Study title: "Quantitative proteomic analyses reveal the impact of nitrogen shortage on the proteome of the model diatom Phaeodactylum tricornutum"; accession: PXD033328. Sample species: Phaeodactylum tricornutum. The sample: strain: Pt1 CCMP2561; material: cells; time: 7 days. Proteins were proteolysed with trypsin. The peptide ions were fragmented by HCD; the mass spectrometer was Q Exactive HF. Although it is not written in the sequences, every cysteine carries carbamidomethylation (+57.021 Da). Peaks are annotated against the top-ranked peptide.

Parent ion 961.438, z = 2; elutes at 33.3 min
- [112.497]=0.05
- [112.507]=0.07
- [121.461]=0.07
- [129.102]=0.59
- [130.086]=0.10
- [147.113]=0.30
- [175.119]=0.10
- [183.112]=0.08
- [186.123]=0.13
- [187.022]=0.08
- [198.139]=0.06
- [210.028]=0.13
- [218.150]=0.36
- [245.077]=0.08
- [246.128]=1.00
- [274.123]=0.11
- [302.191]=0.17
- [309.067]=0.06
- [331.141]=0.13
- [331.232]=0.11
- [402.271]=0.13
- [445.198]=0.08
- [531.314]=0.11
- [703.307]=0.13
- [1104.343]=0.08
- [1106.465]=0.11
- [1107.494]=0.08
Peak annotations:
* 147.113 = y1
* 218.150 = y2
* 331.232 = y3
* 402.271 = y4
* 531.314 = y5
* 274.123 = b2
* 331.141 = b3
* 703.307 = b6
* 129.102 = y1-H2O
* 130.086 = y1-NH3
* 246.128 = a2
* 186.123 = internal-GK
* 245.077 = internal-DE
Assignment: CLGKDELSDEDEEALAK
Confidence in the match: 99%
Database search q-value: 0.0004
Species: Phaeodactylum tricornutum
Residues whose order the peaks leave open: C1-L2, K4-E6, L7-E12